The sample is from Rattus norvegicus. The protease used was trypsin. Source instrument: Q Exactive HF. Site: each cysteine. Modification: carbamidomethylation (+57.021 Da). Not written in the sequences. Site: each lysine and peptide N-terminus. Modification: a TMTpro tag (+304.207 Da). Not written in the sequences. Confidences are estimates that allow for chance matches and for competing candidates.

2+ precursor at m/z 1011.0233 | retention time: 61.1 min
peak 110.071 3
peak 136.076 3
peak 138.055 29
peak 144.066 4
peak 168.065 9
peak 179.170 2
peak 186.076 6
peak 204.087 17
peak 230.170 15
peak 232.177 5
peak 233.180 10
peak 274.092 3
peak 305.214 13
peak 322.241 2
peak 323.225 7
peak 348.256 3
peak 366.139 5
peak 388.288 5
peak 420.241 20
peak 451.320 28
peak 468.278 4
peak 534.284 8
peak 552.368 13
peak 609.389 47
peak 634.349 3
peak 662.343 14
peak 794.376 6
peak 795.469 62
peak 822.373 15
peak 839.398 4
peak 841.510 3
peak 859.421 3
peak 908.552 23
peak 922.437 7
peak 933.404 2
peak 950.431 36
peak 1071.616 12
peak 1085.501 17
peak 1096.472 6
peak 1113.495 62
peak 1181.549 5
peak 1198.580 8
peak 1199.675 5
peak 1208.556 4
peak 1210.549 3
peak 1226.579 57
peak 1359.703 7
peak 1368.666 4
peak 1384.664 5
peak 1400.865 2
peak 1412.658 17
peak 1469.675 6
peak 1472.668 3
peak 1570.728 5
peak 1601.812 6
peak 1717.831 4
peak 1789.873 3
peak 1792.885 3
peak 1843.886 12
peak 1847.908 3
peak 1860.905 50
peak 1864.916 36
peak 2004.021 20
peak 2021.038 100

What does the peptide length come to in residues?
The peptide has 11 residues.

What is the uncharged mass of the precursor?
2020.032 Da, from (m/z − 1.00728) × 2.

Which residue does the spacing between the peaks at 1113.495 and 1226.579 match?
The match is leucine or isoleucine (L/I): gap 113.084, residue mass 113.084.

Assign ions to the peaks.
136.08  Imm-Y
305.21  intact tag
420.24  b1
451.32  y1
534.28  b2
552.37  y2
609.39  y3
634.35  a3
662.34  b3
794.38  a4
795.47  y4
822.37  b4
908.55  y5
922.44  a5
933.40  b5-NH3
950.43  b5
1071.62  y6
1085.50  a6
1096.47  b6-NH3
1113.50  b6
1198.58  a7
1199.68  y7
1226.58  b7
1359.70  y8
1384.66  a8
1412.66  b8
1469.68  b9
1570.73  b10
1601.81  y10
2021.04  parent

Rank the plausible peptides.
DNQCQYIWGTK
Certainty: very strong, 99%
Other contenders: none in contention

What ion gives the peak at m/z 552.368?
m/z 552.368 is assigned as y2, that is, the last 2 residues (TK), charge 1+.